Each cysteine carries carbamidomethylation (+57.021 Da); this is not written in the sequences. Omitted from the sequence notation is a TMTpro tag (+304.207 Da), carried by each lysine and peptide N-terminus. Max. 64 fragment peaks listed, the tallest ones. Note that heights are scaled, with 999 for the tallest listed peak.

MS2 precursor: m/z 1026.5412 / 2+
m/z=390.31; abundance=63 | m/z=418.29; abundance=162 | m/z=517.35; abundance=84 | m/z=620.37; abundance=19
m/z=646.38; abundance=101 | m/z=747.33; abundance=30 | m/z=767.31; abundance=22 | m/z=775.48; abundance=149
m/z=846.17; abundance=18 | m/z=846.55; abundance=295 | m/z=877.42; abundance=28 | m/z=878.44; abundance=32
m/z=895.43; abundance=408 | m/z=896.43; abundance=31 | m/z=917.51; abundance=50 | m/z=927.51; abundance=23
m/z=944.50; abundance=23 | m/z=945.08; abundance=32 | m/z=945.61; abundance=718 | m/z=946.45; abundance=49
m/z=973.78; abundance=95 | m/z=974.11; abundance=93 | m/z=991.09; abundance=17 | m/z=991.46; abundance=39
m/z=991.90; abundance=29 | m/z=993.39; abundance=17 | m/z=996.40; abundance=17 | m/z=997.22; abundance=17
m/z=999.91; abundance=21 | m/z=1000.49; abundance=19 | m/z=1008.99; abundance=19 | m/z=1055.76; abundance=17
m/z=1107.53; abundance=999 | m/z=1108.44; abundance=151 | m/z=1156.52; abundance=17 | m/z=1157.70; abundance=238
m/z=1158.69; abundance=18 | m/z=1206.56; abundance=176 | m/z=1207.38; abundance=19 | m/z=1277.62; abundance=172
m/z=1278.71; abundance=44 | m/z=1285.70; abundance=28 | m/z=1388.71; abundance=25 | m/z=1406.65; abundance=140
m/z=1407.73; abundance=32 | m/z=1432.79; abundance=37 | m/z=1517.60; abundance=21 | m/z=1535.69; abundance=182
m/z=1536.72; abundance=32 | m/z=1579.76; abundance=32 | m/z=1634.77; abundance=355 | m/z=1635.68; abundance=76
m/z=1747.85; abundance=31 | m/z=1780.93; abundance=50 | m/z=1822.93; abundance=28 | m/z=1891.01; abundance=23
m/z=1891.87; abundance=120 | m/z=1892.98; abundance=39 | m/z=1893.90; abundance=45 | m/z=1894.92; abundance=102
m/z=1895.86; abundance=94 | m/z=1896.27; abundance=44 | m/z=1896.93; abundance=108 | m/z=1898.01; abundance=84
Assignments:
390.31,a1
418.29,b1
517.35,b2
620.37,y5
646.38,b3
747.33,a4
767.31,y6
775.48,b4
846.55,b5
877.42,y7-H2O
878.44,y7-NH3
895.43,y7
896.43,y7 isotope
917.51,a6
927.51,b6-H2O
945.61,b6
946.45,b6 isotope
993.39,y8-NH3
1107.53,y9
1108.44,y9 isotope
1157.70,b8
1158.69,b8 isotope
1206.56,y10
1207.38,y10 isotope
1277.62,y11
1278.71,y11 isotope
1285.70,b9
1388.71,y12-H2O
1406.65,y12
1407.73,y12 isotope
1432.79,b10
1517.60,y13-H2O
1535.69,y13
1536.72,y13 isotope
1579.76,b11
1634.77,y14
1635.68,y14 isotope
1780.93,b13
Leading candidate: IVEEAVPDQFFSNPR
Confidence: 0.99
Modifications: only the fixed ones | Calculated mass: 2051.0648 Da | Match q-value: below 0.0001 | From protein: ABC-type polar-amino-acid transporter (KY5_5910c, A0A291QH98) | Position in protein: 231-245 | Measured neutral mass: 2051.068 Da | Order not fixed by the main ion series: P7-D8, S12-N13, P14-R15

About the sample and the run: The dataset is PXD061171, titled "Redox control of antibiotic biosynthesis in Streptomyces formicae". Source species: Streptomyces formicae. Experimental condition: material: whole-cell biomass; medium: SFM agar; time: 5 days growth. The protein sample was treated with trypsin for digestion. How were the spectra acquired? On Orbitrap Eclipse, using CID. Expect fragment mass errors of up to 0.5 m/z.